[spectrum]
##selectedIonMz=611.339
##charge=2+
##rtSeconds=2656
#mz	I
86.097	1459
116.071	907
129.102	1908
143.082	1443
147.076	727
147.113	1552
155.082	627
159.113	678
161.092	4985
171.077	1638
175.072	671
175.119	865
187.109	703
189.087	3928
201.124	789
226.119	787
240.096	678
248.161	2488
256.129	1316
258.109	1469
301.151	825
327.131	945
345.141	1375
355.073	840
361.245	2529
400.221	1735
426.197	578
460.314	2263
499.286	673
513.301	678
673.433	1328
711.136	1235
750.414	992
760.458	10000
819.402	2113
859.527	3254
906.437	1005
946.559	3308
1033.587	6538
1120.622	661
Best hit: TSSSVSNVVITK (confidence 99%)
Modifications: none
Chemical formula: C51H92N14O20
Calculated mass: 1220.6612 Da
Bond coverage: 9 of 11
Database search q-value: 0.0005
From protein: Epidermal growth factor receptor substrate 15 (EPS15, P42566)
Residues: 743-754
Neutral mass: 1220.663 Da
Residues the ladder does not order: S6-V8
Ions assigned:
m/z 86.097: immonium L/I
m/z 129.102: y1-H2O
m/z 147.076: int. SS-CO
m/z 147.113: y1
m/z 159.113: int. SV-CO
m/z 161.092: a2
m/z 171.077: b2-H2O
m/z 175.072: int. SS
m/z 187.109: int. SV
m/z 189.087: b2
m/z 248.161: y2
m/z 258.109: b3-H2O
m/z 301.151: int. VSN
m/z 345.141: b4-H2O
m/z 361.245: y3
m/z 400.221: int. VSNV
m/z 460.314: y4
m/z 760.458: y7
m/z 859.527: y8
m/z 946.559: y9
m/z 1033.587: y10
m/z 1120.622: y11

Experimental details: Sampled organism(s): Homo sapiens. The sample: extract: MHC class I immunoprecipitated peptides. No digest: the peptides were measured without adding a protease. The instrument was orbitrap.